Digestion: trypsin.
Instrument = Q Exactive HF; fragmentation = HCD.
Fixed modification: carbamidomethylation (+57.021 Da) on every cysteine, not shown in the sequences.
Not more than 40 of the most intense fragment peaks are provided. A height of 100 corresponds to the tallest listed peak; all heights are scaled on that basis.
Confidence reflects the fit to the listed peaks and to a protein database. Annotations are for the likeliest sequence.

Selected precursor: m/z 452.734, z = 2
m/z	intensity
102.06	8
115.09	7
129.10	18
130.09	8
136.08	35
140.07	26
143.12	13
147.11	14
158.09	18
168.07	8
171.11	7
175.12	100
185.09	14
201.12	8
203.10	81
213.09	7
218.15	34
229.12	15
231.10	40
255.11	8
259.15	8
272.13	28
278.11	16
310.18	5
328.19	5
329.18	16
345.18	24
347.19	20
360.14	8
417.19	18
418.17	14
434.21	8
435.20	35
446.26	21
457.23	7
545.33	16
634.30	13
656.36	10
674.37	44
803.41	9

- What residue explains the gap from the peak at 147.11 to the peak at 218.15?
  The two peaks differ by 71.04; this matches alanine (A), residue mass 71.04.

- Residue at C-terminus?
  Lysine (K).

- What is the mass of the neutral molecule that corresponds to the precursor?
  The expression (m/z − 1.00728) × 2 evaluates to 903.453 Da.

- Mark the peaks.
  - y1 +K, 147.11
- y2 +A, 218.15
- y3 +E, 347.19
- y4 +V, 446.26
- y5 +V, 545.33
- y6 +E, 674.37
- y7 +E, 803.41
- b2 +TE, 231.10
- b3 +E, 360.14
- y1-18, 129.10
- y1-17, 130.09
- y2-17, 201.12
- y3-18, 329.18
- y6-18, 656.36
- b2-18, 213.09
- a2, 203.10
- int. EV, 229.12
- int. EVV-18, 310.18
- int. EVV, 328.19
- int. EEVV, 457.23
- imm(E), 102.06

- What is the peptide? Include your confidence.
  TEEVVEAK
Confidence in the match: 99%
Alternatives: none in contention